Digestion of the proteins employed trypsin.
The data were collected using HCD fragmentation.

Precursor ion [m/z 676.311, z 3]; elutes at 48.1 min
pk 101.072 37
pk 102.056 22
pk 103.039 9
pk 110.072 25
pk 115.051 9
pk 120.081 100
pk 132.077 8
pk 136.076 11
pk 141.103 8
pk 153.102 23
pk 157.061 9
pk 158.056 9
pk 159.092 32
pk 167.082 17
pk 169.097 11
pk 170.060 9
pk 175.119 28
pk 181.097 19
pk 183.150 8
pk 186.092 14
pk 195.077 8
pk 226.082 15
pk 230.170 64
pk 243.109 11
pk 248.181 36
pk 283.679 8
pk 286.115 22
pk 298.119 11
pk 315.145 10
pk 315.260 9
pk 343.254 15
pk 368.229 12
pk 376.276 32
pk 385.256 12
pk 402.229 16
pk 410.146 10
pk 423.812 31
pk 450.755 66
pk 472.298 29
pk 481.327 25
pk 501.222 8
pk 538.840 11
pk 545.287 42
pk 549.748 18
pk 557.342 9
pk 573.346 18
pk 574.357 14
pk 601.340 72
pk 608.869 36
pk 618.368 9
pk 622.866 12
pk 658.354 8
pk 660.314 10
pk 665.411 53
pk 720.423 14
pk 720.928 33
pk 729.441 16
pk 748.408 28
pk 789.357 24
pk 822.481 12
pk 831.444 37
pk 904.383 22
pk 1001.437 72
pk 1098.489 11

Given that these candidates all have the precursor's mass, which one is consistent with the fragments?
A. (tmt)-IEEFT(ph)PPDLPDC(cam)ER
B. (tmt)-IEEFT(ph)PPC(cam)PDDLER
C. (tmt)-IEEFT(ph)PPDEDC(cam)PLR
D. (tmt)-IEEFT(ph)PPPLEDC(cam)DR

Option C. Matched b and y ion counts: 11 for A, 10 for B, 14 for C and 10 for D.

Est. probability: 99%
Peak assignments: y(1) (175.119); y(3) (385.256); y(4) (545.287); y(5) (660.314); y(6) (789.357); y(7) (904.383); y(8) (1001.437); y(8) 2+ (501.222); y(9) (1098.489); y(9) 2+ (549.748); b(1) (343.254); b(2) (472.298); b(3) (601.340); b(4) (748.408); y(3)-NH3 (368.229); b(5)-H3PO4 (831.444); a(1) (315.260); a(3) (573.346); imm(E) (102.056); imm(F) (120.081); tag ion (230.170)